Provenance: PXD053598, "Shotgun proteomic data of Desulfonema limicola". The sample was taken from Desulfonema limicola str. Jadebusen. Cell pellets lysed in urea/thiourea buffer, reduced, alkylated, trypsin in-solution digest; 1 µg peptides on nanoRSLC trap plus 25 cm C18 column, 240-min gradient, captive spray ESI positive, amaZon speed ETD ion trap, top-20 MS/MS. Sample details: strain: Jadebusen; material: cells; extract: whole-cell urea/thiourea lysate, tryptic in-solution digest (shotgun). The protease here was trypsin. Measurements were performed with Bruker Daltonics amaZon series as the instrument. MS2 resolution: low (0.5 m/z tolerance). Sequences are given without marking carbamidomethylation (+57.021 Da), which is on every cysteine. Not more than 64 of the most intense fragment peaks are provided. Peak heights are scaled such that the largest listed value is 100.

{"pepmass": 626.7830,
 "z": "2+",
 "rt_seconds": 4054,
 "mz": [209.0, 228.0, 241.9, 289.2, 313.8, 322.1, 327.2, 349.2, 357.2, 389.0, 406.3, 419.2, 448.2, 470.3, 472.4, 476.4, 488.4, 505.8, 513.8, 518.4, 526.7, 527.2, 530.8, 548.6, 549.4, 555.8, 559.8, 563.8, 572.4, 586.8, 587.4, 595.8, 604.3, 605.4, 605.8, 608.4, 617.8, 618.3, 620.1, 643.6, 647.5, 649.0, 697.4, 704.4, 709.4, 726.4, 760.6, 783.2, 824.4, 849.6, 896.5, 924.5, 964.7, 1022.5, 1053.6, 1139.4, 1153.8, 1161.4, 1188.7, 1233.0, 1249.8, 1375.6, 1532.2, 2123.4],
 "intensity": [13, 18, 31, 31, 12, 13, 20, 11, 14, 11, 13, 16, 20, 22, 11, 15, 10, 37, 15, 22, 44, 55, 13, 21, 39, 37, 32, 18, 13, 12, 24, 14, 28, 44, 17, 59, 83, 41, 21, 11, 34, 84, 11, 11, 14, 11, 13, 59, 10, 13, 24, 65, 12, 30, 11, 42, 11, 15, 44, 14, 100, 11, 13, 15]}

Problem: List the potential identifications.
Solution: VGAELSM(ox)MENR (98%)

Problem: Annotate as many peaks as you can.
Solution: [(289.2, "y2"), (357.2, "b4"), (470.3, "b5"), (549.4, "y4"), (617.8, "precursor-18^2"), (704.4, "b7"), (783.2, "y6"), (896.5, "y7")]

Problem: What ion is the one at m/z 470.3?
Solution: The identity of the m/z 470.3 peak is b5: the first 5 residues (VGAEL), charge 1+.

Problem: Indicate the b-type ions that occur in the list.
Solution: b4, b5 and b7.

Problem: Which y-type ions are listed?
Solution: y2, y4, y6 and y7.